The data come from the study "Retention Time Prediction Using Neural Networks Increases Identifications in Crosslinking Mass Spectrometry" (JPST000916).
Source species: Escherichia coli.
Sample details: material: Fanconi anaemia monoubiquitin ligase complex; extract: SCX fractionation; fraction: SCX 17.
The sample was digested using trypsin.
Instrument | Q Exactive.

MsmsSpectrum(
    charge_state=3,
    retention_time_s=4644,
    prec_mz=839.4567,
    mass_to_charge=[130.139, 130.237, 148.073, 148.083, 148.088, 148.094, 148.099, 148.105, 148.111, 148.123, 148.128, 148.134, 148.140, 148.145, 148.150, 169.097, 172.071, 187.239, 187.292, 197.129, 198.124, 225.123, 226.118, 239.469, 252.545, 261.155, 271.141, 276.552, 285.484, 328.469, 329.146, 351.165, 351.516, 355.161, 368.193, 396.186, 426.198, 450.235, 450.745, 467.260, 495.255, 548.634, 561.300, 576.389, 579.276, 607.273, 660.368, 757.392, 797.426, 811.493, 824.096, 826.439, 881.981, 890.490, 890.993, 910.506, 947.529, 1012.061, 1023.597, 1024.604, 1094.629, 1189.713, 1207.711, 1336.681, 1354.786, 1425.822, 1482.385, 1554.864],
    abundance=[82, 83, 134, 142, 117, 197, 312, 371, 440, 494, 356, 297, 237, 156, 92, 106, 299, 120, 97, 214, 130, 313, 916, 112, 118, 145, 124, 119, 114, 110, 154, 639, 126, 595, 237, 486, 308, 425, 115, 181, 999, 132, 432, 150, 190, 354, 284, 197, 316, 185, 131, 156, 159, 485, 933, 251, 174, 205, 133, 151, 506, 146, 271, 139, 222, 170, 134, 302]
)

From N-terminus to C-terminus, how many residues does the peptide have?
The peptide is 23 residues long.

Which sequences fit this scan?
(pyro)-QIGNVELPQEAFLAILHVGKDNK [99%]

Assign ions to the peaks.
- a2, 197.129
- b2, 225.123
- y2, 261.155
- int GNV, 271.141
- int QEA, 329.146
- int PQE, 355.161
- a4, 368.193
- b4, 396.186
- int PQEA, 426.198
- a5, 467.260
- b5, 495.255
- y5, 561.300
- b6-NH3, 607.273
- y6, 660.368
- y7, 797.426
- y16-NH3(2+), 881.981
- y16(2+), 890.490
- y16(2+)+i, 890.993
- y8, 910.506
- y9, 1023.597
- y9+i, 1024.604
- y10, 1094.629
- y11-H2O, 1189.713
- y11, 1207.711
- y12, 1354.786
- y13, 1425.822
- y14, 1554.864

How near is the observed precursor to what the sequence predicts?
The mass error is +1.9 ppm, as the calculated m/z is 839.4551.